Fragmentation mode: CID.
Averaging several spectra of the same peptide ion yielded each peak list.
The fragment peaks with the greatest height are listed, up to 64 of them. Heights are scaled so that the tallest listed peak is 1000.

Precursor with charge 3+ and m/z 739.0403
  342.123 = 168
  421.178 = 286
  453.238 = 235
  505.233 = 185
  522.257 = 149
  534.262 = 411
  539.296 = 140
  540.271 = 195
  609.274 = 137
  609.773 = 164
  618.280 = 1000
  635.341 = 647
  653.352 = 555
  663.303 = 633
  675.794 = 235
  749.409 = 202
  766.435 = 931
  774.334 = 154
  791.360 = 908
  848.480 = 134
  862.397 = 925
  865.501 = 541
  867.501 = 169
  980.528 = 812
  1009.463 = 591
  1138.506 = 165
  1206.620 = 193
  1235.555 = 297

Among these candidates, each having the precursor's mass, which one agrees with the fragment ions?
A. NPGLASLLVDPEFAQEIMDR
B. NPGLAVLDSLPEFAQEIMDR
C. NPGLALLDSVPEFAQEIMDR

Which one? A, NPGLASLLVDPEFAQEIMDR. The matched b and y ions number 18 for A, 13 for B and 13 for C.

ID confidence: firm
Fragment matches:
421.178	y3
534.262	y4
663.303	y5
791.360	y6
862.397	y7
1009.463	y8
505.233	y8(2+)
1138.506	y9
1235.555	y10
618.280	y10(2+)
675.794	y11(2+)
453.238	b5
540.271	b6
653.352	b7
766.435	b8
865.501	b9
980.528	b10
1206.620	b12
774.334	y6-NH3
609.274	y10-H2O(2+)
609.773	y10-NH3(2+)
522.257	b6-H2O
635.341	b7-H2O
749.409	b8-NH3
848.480	b9-NH3
342.123	int. DPE